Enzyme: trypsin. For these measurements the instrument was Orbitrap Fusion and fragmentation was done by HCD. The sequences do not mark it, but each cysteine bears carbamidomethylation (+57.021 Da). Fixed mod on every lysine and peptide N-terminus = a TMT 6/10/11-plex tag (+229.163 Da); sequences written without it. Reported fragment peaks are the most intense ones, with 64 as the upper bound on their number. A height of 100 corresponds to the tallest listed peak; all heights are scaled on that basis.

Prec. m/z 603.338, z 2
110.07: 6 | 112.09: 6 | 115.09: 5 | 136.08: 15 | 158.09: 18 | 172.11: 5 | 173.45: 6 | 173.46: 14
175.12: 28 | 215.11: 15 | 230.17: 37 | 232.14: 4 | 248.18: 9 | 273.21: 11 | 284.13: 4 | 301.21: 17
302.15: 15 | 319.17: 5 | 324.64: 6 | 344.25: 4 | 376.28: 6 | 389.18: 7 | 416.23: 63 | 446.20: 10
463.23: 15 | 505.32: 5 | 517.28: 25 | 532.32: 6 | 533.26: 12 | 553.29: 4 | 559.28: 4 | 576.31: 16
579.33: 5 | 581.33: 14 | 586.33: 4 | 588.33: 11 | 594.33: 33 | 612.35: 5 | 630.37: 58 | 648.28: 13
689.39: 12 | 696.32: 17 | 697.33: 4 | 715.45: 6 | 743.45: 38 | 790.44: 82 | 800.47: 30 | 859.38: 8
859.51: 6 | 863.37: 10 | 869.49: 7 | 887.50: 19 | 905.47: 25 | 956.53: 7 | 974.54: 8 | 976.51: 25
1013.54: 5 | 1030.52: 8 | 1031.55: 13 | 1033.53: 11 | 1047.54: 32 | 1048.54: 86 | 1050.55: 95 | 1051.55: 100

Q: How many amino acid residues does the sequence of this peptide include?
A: The peptide has 10 residues.

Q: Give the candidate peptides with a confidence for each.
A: ADTLLGSSGR
Confidence in the match: 0.99

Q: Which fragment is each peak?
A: 175.12: y1, 232.14: y2, 319.17: y3, 463.23: y5, 576.31: y6, 689.39: y7, 790.44: y8, 905.47: y9, 301.21: b1, 416.23: b2, 517.28: b3, 630.37: b4, 743.45: b5, 800.47: b6, 887.50: b7, 974.54: b8, 1031.55: b9, 158.09: y1-17, 215.11: y2-17, 302.15: y3-17, 389.18: y4-17, 446.20: y5-17, 559.28: y6-17, 612.35: b4-18, 869.49: b7-18, 956.53: b8-18, 1013.54: b9-18, 273.21: a1, 715.45: a5, 859.51: a7, 594.33: p-18^2, 112.09: imm(R-17), 230.17: intact tag

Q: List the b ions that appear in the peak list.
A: b1, b2, b3, b4, b5, b6, b7, b8 and b9.